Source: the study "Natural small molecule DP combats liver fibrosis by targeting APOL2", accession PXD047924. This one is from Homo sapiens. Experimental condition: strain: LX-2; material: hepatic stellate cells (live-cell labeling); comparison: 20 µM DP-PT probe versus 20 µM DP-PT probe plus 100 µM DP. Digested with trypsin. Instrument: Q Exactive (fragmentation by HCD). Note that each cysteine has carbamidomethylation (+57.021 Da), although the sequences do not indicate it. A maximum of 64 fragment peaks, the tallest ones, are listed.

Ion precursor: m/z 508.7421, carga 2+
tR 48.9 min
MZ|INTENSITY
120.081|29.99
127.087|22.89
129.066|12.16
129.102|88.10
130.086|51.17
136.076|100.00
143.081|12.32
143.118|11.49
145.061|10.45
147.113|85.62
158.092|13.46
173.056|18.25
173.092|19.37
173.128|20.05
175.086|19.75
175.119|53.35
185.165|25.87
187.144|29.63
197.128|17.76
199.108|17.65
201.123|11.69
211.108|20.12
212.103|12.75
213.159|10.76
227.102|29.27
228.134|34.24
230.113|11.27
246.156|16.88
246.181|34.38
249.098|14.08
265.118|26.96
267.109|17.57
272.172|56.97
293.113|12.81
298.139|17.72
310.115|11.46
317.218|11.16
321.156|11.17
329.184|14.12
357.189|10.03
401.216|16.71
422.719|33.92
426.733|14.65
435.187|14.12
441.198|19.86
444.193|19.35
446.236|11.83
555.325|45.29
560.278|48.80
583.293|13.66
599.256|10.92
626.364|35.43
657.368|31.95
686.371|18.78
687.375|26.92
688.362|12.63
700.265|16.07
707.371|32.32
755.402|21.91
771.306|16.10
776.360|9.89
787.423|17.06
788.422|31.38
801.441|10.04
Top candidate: [+43.0058]-EHGAFDAVK
Chance of being right: 0.75
Observed mass: 1015.470 Da
Peak identities: Imm-F at 120.081, y1-H2O at 129.102, y1-NH3 at 130.086, a1 at 145.061, y1 at 147.113, b1 at 173.056, y2 at 246.181, b2 at 310.115, y3 at 317.218, y8(2+) at 422.719, b6 at 700.265, y7 at 707.371, b7 at 771.306